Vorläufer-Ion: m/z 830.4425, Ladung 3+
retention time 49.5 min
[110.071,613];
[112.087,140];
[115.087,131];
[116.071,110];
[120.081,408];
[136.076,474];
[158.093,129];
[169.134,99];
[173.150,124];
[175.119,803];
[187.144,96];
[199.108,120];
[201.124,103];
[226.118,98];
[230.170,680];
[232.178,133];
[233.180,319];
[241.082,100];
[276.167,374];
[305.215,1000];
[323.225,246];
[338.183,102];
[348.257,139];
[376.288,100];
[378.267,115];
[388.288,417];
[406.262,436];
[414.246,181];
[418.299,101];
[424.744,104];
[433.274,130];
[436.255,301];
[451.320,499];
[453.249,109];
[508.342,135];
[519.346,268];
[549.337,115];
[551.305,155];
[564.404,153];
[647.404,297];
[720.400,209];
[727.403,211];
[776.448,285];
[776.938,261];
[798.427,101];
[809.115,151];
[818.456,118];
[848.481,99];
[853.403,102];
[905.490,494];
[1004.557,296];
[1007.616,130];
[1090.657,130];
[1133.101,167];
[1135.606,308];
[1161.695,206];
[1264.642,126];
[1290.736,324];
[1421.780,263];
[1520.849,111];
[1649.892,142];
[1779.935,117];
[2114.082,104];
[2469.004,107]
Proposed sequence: [TMTpro]-TLQEEVMEAM[Oxidation]GIK[TMTpro]ETR
Match confidence: firm, 98%
Also possible: -
Modifications: a TMTpro tag on the N-terminus, oxidation on M10 and a TMTpro tag on K13 | Calculated mass: 2488.3162 Da | Precursor error: -4.2 ppm | Matched intensity: 44% | Bond coverage: 11 of 15 | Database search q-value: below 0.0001 | From protein: Large ribosomal subunit protein uL24m (MRPL24, Q96A35) | Residues: 193-208 | Organism: Homo sapiens
Explained peaks:
305.215  whole tag
175.119  y1
905.490  b5
406.262  b1
276.167  y2
1290.736  y9-CH4SO
1135.606  b7
647.404  b3
1004.557  b6
776.448  b4
519.346  b2
1421.780  y10-CH4SO
1161.695  y8-CH4SO
809.115  precursor-CH4SO^3
1649.892  y12-CH4SO
112.087  R-NH3 immonium
1007.616  y6
1090.657  y7-CH4SO
158.093  y1-NH3
1264.642  b8
378.267  a1
1520.849  y11-CH4SO

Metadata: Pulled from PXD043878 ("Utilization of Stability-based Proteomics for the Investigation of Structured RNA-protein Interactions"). The sample analysed here came from Homo sapiens. Digestion: trypsin. The instrument in this experiment was Orbitrap Exploris 480; ions were fragmented by HCD.